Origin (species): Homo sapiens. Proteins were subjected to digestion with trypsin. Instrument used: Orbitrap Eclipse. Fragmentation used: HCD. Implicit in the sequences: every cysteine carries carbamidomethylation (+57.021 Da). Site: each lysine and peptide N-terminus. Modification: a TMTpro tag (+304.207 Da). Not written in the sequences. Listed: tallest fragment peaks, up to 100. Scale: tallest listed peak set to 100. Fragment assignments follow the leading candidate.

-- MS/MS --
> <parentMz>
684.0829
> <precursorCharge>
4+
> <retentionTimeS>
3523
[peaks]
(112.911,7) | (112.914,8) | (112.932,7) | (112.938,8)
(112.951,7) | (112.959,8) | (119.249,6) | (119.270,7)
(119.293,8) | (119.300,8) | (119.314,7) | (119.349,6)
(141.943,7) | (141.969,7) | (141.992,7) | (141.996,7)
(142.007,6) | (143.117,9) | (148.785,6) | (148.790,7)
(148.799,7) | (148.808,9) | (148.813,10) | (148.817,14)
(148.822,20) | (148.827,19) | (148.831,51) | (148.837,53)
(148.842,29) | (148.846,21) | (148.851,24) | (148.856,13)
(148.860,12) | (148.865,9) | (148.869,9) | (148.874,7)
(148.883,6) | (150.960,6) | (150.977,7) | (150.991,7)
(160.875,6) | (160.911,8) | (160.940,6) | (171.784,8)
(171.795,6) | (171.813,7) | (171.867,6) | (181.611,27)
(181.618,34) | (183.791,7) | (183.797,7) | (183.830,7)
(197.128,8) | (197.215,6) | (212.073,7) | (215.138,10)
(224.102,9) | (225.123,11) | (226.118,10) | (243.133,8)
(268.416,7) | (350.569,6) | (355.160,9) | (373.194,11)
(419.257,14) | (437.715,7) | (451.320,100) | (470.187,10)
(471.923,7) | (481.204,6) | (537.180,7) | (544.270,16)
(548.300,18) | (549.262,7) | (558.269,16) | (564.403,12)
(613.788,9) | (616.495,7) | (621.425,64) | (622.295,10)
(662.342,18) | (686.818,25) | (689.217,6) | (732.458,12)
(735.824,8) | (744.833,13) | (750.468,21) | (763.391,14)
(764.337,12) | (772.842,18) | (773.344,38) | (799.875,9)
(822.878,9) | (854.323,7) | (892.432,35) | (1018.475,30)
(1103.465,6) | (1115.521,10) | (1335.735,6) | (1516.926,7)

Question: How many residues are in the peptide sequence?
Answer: Length: 19 residues.

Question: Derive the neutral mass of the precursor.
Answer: The neutral mass is 2732.302 Da, from (m/z − 1.00728) × 4.

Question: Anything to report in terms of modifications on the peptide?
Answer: Yes: phosphorylation on S7.

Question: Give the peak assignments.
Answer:
451.32,y1+ +K
564.40,y2+ +L
621.43,y3+ +G
750.47,y4+ +E
419.26,b1+ +N
548.30,b2+ +E
662.34,b3+ +N
763.39,b4+ +T
892.43,b5+ +E
732.46,y4-H2O+
1018.48,b7-H3PO4+
1115.52,b8-H3PO4+
355.16,int PQE
470.19,int PQED

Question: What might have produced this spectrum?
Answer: {"NENTEGS[+79.9663]PQEDGVELEGLK": 0.98}

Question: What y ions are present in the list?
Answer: y1, y2, y3 and y4.